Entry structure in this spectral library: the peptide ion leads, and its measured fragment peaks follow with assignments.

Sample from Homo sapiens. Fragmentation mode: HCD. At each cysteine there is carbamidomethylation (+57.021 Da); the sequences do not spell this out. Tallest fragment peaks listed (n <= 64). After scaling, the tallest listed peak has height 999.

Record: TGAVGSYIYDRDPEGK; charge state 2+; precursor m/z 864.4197
(129.10,126) [y1-H2O]|(136.08,77) [Y immonium]|(143.12,135)|(147.11,106) [y1]|(159.08,405) [b2]
(175.12,222)|(185.09,134)|(204.13,339) [y2]|(227.10,57) [int(PE)]|(230.11,999) [b3]
(256.20,75)|(272.14,66) [int(DR)]|(272.17,56)|(287.14,81)|(289.19,73)
(297.19,60)|(301.19,207) [a4]|(315.17,70) [y3-H2O]|(329.18,71) [b4]|(333.18,64) [y3]
(341.18,62)|(356.16,57)|(368.19,62) [b5-H2O]|(374.17,72)|(403.23,98)
(412.22,77) [y4-H2O]|(430.23,562) [y4]|(438.27,58)|(455.23,68) [b6-H2O]|(505.28,74)
(521.23,62)|(522.23,113)|(550.23,60) [int(YDRD)]|(569.33,106)|(592.32,75)
(618.29,89) [b7-H2O]|(626.35,139)|(646.32,89)|(663.31,72) [y11-NH3++]|(693.36,106)
(700.33,86) [y12++]|(701.36,252) [y6]|(749.87,56) [y13++]|(800.42,134)|(816.39,143) [y7]
(820.43,108)|(828.46,78)|(846.46,223)|(847.43,60)|(851.35,55)
(961.44,62) [y8-H2O]|(970.43,183)|(979.45,471) [y8]|(1069.50,72)|(1092.53,300) [y9]
(1196.52,58)|(1255.60,250) [y10]|(1271.56,127)|(1298.60,412) [b12]|(1342.63,246) [y11]
(1381.64,106) [y12-H2O]|(1399.65,848) [y12]|(1498.72,111) [y13]|(1524.69,81) [b14]
Confidence: 99%